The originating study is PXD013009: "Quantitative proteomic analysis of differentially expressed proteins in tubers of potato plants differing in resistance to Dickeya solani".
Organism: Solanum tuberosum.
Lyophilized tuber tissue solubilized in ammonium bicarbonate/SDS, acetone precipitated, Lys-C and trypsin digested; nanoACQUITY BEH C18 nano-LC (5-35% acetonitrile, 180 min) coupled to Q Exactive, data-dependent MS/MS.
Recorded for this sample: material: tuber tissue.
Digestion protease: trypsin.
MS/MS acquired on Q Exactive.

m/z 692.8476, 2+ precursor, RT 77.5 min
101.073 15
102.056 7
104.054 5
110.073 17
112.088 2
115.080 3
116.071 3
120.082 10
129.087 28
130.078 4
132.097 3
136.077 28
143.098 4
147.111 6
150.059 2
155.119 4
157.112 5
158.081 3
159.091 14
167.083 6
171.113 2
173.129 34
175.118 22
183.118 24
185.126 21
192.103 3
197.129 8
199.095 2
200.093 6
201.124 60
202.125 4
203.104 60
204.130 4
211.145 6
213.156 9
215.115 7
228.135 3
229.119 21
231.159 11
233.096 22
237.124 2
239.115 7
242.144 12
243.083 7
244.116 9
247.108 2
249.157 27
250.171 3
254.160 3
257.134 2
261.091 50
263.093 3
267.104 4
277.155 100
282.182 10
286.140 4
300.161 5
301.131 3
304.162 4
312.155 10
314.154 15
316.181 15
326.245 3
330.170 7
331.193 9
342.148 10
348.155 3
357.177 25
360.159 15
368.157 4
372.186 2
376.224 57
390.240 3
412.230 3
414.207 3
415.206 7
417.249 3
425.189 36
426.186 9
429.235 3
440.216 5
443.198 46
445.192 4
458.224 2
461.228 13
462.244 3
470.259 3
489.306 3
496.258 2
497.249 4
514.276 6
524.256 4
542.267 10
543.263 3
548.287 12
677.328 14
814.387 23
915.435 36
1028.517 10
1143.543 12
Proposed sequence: GALDITHEMLER - 0.99
PTMs: none; Error: -0.7 ppm; Intensity explained: 16%
Matched peaks:
m/z 102.056: Imm-E
m/z 104.054: Imm-M
m/z 110.073: Imm-H
m/z 112.088: Imm-R-NH3
m/z 175.118: y1
m/z 304.162: y2
m/z 357.177: b4
m/z 417.249: y3
m/z 458.224: y7²⁺
m/z 470.259: b5
m/z 548.287: y4
m/z 677.328: y5
m/z 814.387: y6
m/z 915.435: y7
m/z 1028.517: y8
m/z 1143.543: y9